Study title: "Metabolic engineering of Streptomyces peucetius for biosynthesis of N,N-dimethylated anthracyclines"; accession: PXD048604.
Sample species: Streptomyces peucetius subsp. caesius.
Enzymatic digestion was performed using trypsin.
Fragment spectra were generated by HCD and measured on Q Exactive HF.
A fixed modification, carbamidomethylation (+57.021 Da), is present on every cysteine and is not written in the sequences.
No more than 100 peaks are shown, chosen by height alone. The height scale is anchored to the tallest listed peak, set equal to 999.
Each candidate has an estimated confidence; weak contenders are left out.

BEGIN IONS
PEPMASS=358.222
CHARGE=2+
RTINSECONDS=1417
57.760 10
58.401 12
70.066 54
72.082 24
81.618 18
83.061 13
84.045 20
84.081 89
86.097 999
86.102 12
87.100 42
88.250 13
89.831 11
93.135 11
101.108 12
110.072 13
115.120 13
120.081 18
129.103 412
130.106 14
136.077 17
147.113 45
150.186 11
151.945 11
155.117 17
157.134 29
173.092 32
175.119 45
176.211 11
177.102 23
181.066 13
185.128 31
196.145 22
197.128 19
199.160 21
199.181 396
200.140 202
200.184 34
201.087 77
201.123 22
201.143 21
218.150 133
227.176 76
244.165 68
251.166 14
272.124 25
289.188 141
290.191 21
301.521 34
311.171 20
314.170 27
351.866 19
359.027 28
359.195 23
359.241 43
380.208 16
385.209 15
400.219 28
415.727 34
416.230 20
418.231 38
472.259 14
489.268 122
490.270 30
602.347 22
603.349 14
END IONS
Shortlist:
- LLAEAKA - almost certain
Formula: C32H58N8O10 | Calculated monoisotopic mass: 714.4276 Da | Intensity explained: 68% | Backbone bonds with an ion: 5 of 6 | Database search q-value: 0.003 | Precursor neutral mass: 714.429 Da
Peak assignments: 84.045: imm E-H2O; 84.081: imm K-NH3; 86.097: imm L/I; 87.100: imm L/I M+1; 101.108: imm K; 157.134: internal LA-CO; 173.092: internal AE-CO; 185.128: internal LA; 199.181: a2; 200.140: y2-H2O; 200.184: a2 M+1; 201.087: internal AE; 201.123: y2-NH3; 218.150: y2; 227.176: b2; 272.124: internal AEA; 289.188: y3; 290.191: y3 M+1; 314.170: internal LAE; 385.209: internal LAEA; 400.219: y4-H2O; 418.231: y4; 489.268: y5; 490.270: y5 M+1; 602.347: y6; 603.349: y6 M+1